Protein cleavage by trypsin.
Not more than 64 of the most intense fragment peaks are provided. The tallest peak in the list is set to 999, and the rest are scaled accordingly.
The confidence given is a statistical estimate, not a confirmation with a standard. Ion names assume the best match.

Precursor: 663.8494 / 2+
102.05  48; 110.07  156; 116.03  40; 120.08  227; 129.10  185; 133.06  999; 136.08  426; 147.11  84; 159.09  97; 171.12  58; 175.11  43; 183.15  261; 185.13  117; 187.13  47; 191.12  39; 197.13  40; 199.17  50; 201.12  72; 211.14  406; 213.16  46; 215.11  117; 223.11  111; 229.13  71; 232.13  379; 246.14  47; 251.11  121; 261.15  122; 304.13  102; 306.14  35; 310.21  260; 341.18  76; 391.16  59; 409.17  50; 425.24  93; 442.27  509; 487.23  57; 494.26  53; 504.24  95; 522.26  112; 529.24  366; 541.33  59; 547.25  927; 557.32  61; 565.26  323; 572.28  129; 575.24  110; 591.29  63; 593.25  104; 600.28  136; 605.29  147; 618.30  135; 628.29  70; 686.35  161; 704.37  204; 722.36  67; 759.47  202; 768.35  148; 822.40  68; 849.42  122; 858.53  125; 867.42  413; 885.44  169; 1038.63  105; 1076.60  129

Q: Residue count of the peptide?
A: A total of 12 residues.

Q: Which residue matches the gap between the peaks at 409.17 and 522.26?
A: The distance between the peaks is 113.09, which fits the residue mass of leucine or isoleucine (L/I), 113.08.

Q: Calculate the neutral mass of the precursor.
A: Computed: 1325.684 Da. Method: (m/z − 1.00728) × 2.

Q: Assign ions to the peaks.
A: 133.06 = y1 +N, 232.13 = y2 +V, 442.27 = y4 +PL, 541.33 = y5 +V, 1076.60 = y10, 409.17 = b4, 522.26 = b5 +L, 885.44 = b8 +YTV, 116.03 = y1-NH3, 425.24 = y4-NH3, 391.16 = b4-H2O, 504.24 = b5-H2O, 768.35 = b7-H2O, 867.42 = b8-H2O, 223.11 = a2, 494.26 = a5, 310.21 = internal-VPL, 136.08 = imm Y

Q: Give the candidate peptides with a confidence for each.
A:
  YSGTLYTVPLVN, probability 0.99

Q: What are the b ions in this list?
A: b4, b5 and b8.

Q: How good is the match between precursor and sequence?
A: Error in ppm: -1.9 (calculated m/z 663.8506).

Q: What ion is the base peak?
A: What appears at m/z 133.06 is y1, namely the last residue (N), charge 1+.